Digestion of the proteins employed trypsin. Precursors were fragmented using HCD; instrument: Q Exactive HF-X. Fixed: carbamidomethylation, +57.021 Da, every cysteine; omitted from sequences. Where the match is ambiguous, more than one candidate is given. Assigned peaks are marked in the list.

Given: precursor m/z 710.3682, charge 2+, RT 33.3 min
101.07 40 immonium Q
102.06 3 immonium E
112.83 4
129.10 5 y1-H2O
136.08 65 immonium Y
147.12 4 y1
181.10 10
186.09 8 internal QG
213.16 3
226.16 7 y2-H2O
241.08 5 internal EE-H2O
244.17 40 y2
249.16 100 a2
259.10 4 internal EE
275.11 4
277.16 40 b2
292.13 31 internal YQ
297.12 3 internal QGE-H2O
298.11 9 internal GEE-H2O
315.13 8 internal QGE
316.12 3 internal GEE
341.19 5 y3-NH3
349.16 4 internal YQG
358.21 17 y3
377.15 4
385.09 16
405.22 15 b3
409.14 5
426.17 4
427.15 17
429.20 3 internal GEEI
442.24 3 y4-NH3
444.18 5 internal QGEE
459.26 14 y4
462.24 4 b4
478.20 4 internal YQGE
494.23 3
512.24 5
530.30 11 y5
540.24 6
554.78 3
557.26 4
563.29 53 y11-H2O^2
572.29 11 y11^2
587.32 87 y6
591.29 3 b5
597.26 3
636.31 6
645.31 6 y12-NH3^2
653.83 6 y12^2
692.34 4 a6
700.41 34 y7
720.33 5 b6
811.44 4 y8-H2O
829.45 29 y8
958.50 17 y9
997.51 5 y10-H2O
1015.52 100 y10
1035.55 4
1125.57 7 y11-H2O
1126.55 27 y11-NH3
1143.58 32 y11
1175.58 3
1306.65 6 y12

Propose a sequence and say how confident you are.
- IYQGEEIGATNPK, 0.99

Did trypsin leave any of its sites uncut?
No.

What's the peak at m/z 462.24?
The signal at m/z 462.24 corresponds to b4, namely the first 4 residues (IYQG), charge 1+.

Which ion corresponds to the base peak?
m/z 1015.52 is labelled y10, which refers to the last 10 residues (GEEIGATNPK), charge 1+.

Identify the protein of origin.
Alpha,alpha-phosphotrehalase (treC, A0A1D2LT62, Brochothrix thermosphacta), residues 361 to 373.